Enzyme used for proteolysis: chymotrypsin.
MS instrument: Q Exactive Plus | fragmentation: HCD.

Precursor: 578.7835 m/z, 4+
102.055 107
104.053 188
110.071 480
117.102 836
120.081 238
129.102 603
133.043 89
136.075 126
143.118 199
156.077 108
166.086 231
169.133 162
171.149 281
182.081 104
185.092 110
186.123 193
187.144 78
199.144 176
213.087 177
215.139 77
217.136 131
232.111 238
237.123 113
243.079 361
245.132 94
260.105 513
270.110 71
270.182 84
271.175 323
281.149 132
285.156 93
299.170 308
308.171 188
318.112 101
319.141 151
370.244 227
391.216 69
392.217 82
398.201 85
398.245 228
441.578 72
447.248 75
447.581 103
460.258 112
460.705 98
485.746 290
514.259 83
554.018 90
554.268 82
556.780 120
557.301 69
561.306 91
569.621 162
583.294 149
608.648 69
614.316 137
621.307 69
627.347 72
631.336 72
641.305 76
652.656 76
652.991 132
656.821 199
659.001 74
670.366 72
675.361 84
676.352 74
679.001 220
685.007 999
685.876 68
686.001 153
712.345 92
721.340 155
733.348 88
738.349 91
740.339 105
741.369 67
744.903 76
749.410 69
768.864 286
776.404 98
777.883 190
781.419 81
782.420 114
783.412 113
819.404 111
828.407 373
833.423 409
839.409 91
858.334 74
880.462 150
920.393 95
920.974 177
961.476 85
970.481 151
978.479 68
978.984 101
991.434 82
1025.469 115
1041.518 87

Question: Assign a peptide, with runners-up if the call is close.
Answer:
  VC[Carbamidomethyl]PDGKTIEAEAAHGTVTRHY - 99%

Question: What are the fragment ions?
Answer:
* 102.055 = immonium E
* 110.071 = immonium H
* 133.043 = immonium C(cam)
* 136.075 = immonium Y
* 182.081 = y1
* 232.111 = a2
* 260.105 = b2
* 270.110 = PDG internal
* 319.141 = y2
* 485.746 = y8++
* 554.018 = y20++++
* 554.268 = y20++++ M+1
* 556.780 = y10++
* 614.316 = y17+++
* 621.307 = y11++
* 652.656 = y18+++
* 652.991 = y18+++ M+1
* 656.821 = y12++
* 675.361 = y5
* 685.007 = y19+++
* 712.345 = y13-H2O++
* 721.340 = y13++
* 738.349 = y20+++
* 740.339 = b14++
* 768.864 = b15++
* 776.404 = y6
* 777.883 = y14++
* 819.404 = y15-H2O++
* 828.407 = y15++
* 833.423 = y7
* 920.974 = y17++
* 970.481 = y8
* 978.479 = y18++
* 978.984 = y18++ M+1
* 1041.518 = y9
Likely also present: VVAANDGPMPQTREHL/3 at m/z 578.96, with b2 199.144, b3 270.182, y3 398.201, y6 783.412, y7 880.462